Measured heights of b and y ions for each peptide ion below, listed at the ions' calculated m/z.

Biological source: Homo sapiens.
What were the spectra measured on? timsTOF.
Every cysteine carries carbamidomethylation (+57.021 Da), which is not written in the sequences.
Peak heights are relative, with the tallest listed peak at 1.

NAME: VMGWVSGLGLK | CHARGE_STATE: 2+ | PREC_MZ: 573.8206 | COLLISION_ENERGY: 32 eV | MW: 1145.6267
288.138  1.00 <b(3)>
430.302  0.41 <y(4)>
474.217  0.72 <b(4)>
574.356  0.73 <y(6)>
673.424  0.33 <y(7)>
859.504  0.86 <y(8)>
916.525  0.55 <y(9)>
1047.566  0.52 <y(10)>

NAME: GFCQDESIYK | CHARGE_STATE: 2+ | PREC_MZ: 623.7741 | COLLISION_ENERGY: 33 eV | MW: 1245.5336
310.176  0.53 <y(2)>
365.128  0.29 <b(3)>
510.292  0.36 <y(4)>
639.335  1.00 <y(5)>
754.362  0.35 <y(6)>
882.420  0.63 <y(7)>
1042.451  0.64 <y(8)>

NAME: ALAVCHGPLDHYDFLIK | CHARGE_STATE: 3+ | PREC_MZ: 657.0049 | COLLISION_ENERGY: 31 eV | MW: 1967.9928
373.281  0.42 <y(3)>
468.253  0.13 <y(7)++>
515.265  0.74 <b(5)>
520.349  0.62 <y(4)>
659.346  1.00 <y(11)++>
667.819  0.49 <b(12)++>
798.440  0.33 <y(6)>
798.867  0.70 <b(14)++>
806.398  0.91 <b(8)>
807.890  0.65 <y(13)++>
857.424  0.70 <y(14)++>
892.943  0.75 <y(15)++>
949.485  0.60 <y(16)++>
1050.526  0.55 <y(8)>

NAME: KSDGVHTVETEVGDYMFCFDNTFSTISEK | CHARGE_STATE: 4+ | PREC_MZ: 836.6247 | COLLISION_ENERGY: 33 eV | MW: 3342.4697
592.283  0.63 <b(11)++>
641.817  0.68 <b(12)++>
644.806  0.76 <y(11)++>
664.351  0.46 <y(6)>
670.328  0.96 <b(13)++>
809.373  0.36 <b(15)++>
811.420  0.67 <y(7)>
874.893  0.59 <b(16)++>
912.467  0.40 <y(8)>
948.428  0.39 <b(17)++>
1026.510  0.45 <y(9)>
1028.443  0.09 <b(18)++>
1031.432  0.39 <y(17)++>
1141.537  0.30 <y(10)>
1216.512  1.00 <b(21)++>
1448.636  0.16 <y(12)>

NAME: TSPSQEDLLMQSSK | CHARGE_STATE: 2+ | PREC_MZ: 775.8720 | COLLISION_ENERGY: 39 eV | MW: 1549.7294
449.235  0.52 <y(4)>
580.276  1.00 <y(5)>
630.273  0.70 <b(6)>
745.300  0.91 <b(7)>
806.444  0.23 <y(7)>
858.384  0.32 <b(8)>
921.471  0.54 <y(8)>
1050.514  0.40 <y(9)>
1178.572  0.57 <y(10)>
1265.604  0.51 <y(11)>
1362.657  0.61 <y(12)>

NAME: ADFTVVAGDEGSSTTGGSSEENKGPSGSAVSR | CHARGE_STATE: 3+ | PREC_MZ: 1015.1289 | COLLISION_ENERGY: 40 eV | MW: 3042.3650
334.140  0.47 <b(3)>
435.187  0.36 <b(4)>
530.281  0.37 <y(11)++>
534.256  0.69 <b(5)>
633.324  0.87 <b(6)>
702.839  0.47 <y(14)++>
704.361  0.17 <b(7)>
746.355  0.48 <y(15)++>
760.395  0.09 <y(8)>
761.383  0.48 <b(8)>
803.377  0.37 <y(17)++>
817.416  0.30 <y(9)>
876.410  0.35 <b(9)>
904.424  0.63 <y(19)++>
1005.452  0.19 <b(10)>
1019.967  0.73 <y(22)++>
1084.489  0.47 <y(23)++>
1142.002  0.52 <y(24)++>
1142.496  0.58 <b(24)++>
1170.513  1.00 <y(25)++>
1206.031  0.56 <y(26)++>
1255.566  0.60 <y(27)++>
1305.100  0.17 <y(28)++>
1355.624  0.29 <y(29)++>

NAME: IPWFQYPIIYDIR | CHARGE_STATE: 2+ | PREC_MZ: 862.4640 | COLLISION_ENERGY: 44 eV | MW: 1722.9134
211.144  0.06 <b(2)>
288.203  0.55 <y(2)>
397.223  0.25 <b(3)>
403.230  0.26 <y(3)>
544.292  0.20 <b(4)>
566.293  0.16 <y(4)>
672.350  0.21 <b(5)>
679.377  0.20 <y(5)>
792.461  0.02 <y(6)>
835.414  0.42 <b(6)>
889.514  1.00 <y(7)>
932.466  0.08 <b(7)>
1045.551  0.01 <b(8)>
1052.578  0.27 <y(8)>
1158.635  0.05 <b(9)>
1180.636  0.14 <y(9)>
1327.704  0.21 <y(10)>
1436.725  0.06 <b(11)>
1513.784  0.08 <y(11)>

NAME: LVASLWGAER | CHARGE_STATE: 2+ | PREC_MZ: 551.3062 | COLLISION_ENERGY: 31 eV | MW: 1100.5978
304.162  0.37 <y(2)>
432.220  0.57 <y(4)>
618.299  1.00 <y(5)>
731.383  0.34 <y(6)>
818.416  0.46 <y(7)>
889.453  0.41 <y(8)>
988.521  0.32 <y(9)>

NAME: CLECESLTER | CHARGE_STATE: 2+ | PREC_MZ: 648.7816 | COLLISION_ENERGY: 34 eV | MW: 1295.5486
274.122  0.50 <b(2)>
403.165  1.00 <b(3)>
405.209  0.57 <y(3)>
518.293  0.65 <y(4)>
563.195  0.38 <b(4)>
605.325  0.79 <y(5)>
692.238  0.25 <b(5)>
734.368  0.70 <y(6)>
779.270  0.72 <b(6)>
894.399  0.49 <y(7)>
1023.441  0.65 <y(8)>

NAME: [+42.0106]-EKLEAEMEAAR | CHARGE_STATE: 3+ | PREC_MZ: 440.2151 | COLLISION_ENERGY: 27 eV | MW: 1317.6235
246.156  0.55 <y(2)>
317.193  1.00 <y(3)>
446.236  0.98 <y(4)>
572.763  0.86 <b(10)++>
577.276  0.91 <y(5)>
613.319  0.57 <b(5)>
706.319  0.80 <y(6)>
742.362  0.57 <b(6)>
873.402  0.62 <b(7)>

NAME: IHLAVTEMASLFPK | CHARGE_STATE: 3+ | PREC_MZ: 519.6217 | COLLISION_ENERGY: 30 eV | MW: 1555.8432
244.166  0.57 <y(2)>
364.234  0.42 <b(3)>
391.234  0.61 <y(3)>
397.217  1.00 <y(7)++>
435.271  0.55 <b(4)>
504.318  0.33 <y(4)>
534.340  0.59 <b(5)>
591.350  0.40 <y(5)>
635.388  0.62 <b(6)>
662.387  0.56 <y(6)>
764.430  0.35 <b(7)>
793.428  0.38 <y(7)>
1053.540  0.42 <b(10)>

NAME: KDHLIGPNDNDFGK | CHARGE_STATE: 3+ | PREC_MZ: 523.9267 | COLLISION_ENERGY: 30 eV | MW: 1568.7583
351.203  0.23 <y(3)>
466.230  0.54 <y(4)>
494.272  0.39 <b(4)>
580.273  0.28 <y(5)>
607.356  0.56 <b(5)>
683.823  0.58 <b(12)++>
695.299  1.00 <y(6)>
809.342  0.73 <y(7)>
906.395  0.43 <y(8)>

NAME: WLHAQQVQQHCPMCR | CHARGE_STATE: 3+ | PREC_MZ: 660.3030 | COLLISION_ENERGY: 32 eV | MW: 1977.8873
430.670  0.26 <y(6)++>
437.230  0.31 <b(3)>
494.699  0.47 <y(7)++>
508.267  0.53 <b(4)>
563.243  0.27 <y(4)>
636.325  0.36 <b(5)>
672.292  0.22 <y(10)++>
708.833  0.26 <b(11)++>
723.273  0.42 <y(5)>
736.321  0.29 <y(11)++>
764.384  0.21 <b(6)>
771.840  1.00 <y(12)++>
840.369  0.38 <y(13)++>
860.332  0.51 <y(6)>
863.452  0.97 <b(7)>
988.391  0.10 <y(7)>
991.511  0.27 <b(8)>
1119.569  0.22 <b(9)>

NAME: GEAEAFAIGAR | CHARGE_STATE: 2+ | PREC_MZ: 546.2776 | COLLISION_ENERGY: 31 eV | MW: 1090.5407
246.156  1.00 <y(2)>
258.108  0.46 <b(3)>
303.178  0.43 <y(3)>
387.151  0.36 <b(4)>
416.262  0.77 <y(4)>
487.299  0.71 <y(5)>
634.367  0.77 <y(6)>
676.294  0.77 <b(7)>
705.404  0.93 <y(7)>
834.447  0.60 <y(8)>
905.484  0.75 <y(9)>